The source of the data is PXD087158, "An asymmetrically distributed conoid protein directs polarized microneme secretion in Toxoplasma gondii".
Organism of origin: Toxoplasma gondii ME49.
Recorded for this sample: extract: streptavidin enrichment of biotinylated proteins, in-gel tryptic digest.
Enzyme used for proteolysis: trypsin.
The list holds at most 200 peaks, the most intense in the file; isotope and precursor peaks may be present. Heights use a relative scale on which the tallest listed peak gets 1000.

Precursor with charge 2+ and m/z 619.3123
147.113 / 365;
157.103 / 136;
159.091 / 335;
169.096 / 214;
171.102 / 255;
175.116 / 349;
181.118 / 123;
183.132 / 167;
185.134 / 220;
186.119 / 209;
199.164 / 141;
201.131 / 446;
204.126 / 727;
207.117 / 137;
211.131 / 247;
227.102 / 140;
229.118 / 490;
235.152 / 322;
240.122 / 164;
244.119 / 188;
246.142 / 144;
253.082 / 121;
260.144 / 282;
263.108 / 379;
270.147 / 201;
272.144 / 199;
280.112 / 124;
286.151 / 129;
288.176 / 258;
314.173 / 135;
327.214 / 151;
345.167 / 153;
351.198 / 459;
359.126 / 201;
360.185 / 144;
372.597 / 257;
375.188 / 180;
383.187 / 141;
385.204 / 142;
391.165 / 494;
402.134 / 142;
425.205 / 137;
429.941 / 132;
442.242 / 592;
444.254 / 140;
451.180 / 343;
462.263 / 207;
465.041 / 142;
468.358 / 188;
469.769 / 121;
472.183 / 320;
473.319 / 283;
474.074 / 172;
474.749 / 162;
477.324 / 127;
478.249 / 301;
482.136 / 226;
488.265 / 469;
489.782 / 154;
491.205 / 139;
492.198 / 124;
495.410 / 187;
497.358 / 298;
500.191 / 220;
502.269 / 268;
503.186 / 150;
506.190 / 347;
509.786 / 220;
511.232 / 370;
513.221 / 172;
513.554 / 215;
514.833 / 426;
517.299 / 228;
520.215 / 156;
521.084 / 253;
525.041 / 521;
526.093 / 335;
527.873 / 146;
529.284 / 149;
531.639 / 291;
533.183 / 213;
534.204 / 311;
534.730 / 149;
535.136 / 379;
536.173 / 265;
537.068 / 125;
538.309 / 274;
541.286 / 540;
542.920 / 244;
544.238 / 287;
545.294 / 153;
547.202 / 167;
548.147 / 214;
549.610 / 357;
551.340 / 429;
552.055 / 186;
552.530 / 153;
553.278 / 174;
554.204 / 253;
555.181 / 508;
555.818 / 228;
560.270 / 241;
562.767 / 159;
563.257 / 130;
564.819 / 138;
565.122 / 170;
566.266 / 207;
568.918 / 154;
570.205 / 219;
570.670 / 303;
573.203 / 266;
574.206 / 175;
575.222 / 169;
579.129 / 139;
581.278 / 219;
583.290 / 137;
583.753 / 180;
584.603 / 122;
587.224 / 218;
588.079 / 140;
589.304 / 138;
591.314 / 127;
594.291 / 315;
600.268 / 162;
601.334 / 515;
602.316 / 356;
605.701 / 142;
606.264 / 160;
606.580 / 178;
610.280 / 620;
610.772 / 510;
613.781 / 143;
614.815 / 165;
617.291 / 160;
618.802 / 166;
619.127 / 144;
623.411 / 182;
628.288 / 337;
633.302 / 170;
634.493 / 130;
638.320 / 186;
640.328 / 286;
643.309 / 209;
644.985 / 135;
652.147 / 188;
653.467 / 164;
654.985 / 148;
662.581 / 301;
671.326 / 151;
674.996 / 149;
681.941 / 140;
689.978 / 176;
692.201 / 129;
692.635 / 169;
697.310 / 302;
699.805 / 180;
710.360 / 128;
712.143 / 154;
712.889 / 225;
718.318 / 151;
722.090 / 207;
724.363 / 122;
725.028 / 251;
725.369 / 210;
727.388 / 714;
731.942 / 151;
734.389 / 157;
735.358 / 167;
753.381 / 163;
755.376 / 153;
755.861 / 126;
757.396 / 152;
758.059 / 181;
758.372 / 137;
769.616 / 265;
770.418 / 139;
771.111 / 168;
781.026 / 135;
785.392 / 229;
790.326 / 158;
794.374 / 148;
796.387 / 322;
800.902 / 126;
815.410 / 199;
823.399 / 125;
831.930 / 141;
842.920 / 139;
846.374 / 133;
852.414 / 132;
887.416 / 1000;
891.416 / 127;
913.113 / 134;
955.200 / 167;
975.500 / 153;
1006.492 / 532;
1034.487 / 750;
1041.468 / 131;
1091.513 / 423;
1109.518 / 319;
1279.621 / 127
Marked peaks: 147.113 y1 +K, 351.198 y3 +FG, 511.232 y4 +C[Carbamidomethyl], 697.310 y5 +W, 796.387 y6 +V, 327.214 b3 +ARV, 442.242 b4 +D, 727.388 b6 +VW, 887.416 b7 +C[Carbamidomethyl], 1034.487 b8 +F, 1091.513 b9 +G, 710.360 b6-17, 1006.492 a8, 159.091 immonium W
Candidate peptides:
1) ARVDVWC[Carbamidomethyl]FGK [near certain]
Mods: carbamidomethylation on C7 | Molecular formula: C56H84N16O14S | Calculated mass: 1236.6074 Da | Error: +2.2 ppm | Cleavages seen: 7 of 9 | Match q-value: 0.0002 | Protein: Eukaryotic translation initiation factor 2 subunit 1 (TGME49_313230, A0A125YGI3) | Taxon: Toxoplasma gondii | Precursor neutral mass: 1236.610 Da | Order not fixed by the main ion series: A1-V3